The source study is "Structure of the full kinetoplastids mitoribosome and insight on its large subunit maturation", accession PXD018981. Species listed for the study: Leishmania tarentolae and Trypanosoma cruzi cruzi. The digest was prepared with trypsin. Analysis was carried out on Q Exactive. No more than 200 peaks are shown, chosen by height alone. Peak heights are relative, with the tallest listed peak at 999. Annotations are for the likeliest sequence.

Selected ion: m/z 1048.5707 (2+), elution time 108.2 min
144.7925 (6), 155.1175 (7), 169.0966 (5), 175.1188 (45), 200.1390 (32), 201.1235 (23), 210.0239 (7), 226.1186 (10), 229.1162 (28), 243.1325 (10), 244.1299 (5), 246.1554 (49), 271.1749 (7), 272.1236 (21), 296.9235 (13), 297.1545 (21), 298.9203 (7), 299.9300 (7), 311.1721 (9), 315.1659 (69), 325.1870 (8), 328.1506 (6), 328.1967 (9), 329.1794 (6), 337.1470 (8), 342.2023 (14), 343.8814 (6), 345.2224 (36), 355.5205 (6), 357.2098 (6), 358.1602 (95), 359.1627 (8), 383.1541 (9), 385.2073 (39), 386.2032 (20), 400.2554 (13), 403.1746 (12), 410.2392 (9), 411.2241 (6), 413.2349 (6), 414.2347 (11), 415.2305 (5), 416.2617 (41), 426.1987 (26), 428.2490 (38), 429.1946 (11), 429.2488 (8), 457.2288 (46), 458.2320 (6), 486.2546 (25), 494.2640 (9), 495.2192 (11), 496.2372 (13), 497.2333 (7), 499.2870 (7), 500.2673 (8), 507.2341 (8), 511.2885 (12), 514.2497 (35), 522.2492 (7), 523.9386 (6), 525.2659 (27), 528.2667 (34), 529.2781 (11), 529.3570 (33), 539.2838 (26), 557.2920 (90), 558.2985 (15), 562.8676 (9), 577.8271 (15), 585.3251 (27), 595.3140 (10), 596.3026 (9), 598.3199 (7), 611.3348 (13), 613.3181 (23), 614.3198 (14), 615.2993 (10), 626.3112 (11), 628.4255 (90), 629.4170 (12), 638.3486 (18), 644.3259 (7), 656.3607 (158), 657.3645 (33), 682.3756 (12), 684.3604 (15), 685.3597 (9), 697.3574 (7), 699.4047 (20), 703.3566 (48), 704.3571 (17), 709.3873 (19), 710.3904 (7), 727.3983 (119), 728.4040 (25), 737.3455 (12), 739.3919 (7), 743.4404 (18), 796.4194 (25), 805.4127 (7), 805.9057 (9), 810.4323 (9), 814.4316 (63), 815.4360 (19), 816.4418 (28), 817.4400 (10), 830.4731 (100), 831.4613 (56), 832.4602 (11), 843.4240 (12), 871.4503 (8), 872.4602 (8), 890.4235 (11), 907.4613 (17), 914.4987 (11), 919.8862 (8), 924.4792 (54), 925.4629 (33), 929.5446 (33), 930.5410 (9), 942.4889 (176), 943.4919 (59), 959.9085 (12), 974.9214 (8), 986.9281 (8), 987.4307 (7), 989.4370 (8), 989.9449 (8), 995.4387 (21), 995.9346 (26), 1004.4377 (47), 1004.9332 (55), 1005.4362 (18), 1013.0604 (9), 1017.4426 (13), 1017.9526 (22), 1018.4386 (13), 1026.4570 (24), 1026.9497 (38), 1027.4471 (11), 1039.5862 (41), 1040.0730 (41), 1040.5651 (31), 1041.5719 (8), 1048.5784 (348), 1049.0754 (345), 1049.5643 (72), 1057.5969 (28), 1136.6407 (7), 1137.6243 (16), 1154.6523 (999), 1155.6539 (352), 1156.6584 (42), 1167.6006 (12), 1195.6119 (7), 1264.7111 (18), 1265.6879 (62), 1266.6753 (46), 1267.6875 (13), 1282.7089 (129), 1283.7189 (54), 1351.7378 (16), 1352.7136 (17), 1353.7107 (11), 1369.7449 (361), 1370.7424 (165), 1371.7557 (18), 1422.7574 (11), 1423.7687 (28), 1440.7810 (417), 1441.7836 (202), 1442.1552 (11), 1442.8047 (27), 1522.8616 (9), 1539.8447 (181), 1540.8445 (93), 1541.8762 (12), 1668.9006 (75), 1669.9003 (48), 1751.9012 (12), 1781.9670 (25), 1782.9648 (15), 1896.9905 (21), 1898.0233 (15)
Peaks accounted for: 175.12 (y1 +R) | 246.16 (y2 +A) | 345.22 (y3 +V) | 416.26 (y4 +A) | 743.44 (y7 +DVL) | 830.47 (y8 +S) | 929.54 (y9 +V) | 1057.60 (y10 +Q) | 1154.65 (y11 +P) | 577.83 (y11²⁺) | 1282.71 (y12 +Q) | 1369.74 (y13 +S) | 1440.78 (y14 +A) | 1539.84 (y15 +V) | 1668.90 (y16 +E) | 1781.97 (y17 +L) | 1896.99 (y18 +D) | 1013.06 (y19²⁺ +K) | 200.14 (b2 +AK) | 315.17 (b3 +D) | 428.25 (b4 +L) | 557.29 (b5 +E) | 656.36 (b6 +V) | 727.40 (b7 +A) | 814.43 (b8 +S) | 942.49 (b9 +Q) | 1167.60 (b11 +PQ) | 1266.68 (b12 +V) | 1751.90 (b17) | 328.20 (y3-NH3) | 1039.59 (y10-H2O) | 1136.64 (y11-H2O) | 1137.62 (y11-NH3) | 1264.71 (y12-H2O) | 1265.69 (y12-NH3) | 1351.74 (y13-H2O) | 1352.71 (y13-NH3) | 1422.76 (y14-H2O) | 1423.77 (y14-NH3) | 297.15 (b3-H2O) | 410.24 (b4-H2O) | 411.22 (b4-NH3) | 539.28 (b5-H2O) | 638.35 (b6-H2O) | 709.39 (b7-H2O) | 796.42 (b8-H2O) | 924.48 (b9-H2O) | 925.46 (b9-NH3) | 400.26 (a4) | 699.40 (a7) | 914.50 (a9) | 201.12 (internal-DL-CO) | 226.12 (internal-QP) | 229.12 (internal-DL) | 243.13 (internal-LE) | 244.13 (internal-KD) | 325.19 (internal-PQV) | 342.20 (internal-LEV) | 358.16 (internal-DLE) | 386.20 (internal-VASQ) | 457.23 (internal-DLEV) | 486.25 (internal-KDLE) | 626.31 (internal-PQVSDV) | 359.16 (internal-DLE isotope) | 429.25 (b4 isotope) | 458.23 (internal-DLEV isotope) | 558.30 (b5 isotope) | 657.36 (b6 isotope) | 710.39 (b7-H2O isotope) | 728.40 (b7 isotope) | 815.44 (b8 isotope) | 930.54 (y9 isotope) | 943.49 (b9 isotope) | 1155.65 (y11 isotope) | 1156.66 (y11 2nd isotope) | 1267.69 (b12 isotope) | 1283.72 (y12 isotope) | 1353.71 (y13-NH3 isotope) | 1370.74 (y13 isotope) | 1371.76 (y13 2nd isotope) | 1441.78 (y14 isotope) | 1540.84 (y15 isotope) | 1669.90 (y16 isotope) | 1782.96 (y17 isotope)
Top candidate: AKDLEVASQPQVSDVLAVAR (very strong)
Modified residues: none | Chemical formula: C90H154N26O31 | Precursor error: -0.2 ppm | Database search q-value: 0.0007 | Protein match: Pyruvate dehydrogenase E1 component subunit beta (C3747_20g79, A0A2V2XA32) | Protein positions: 324-343 | Organism: Trypanosoma cruzi | Measured neutral mass: 2095.127 Da | Cleavage: one end was not made by the enzyme | Order not fixed by the main ion series: D14-L16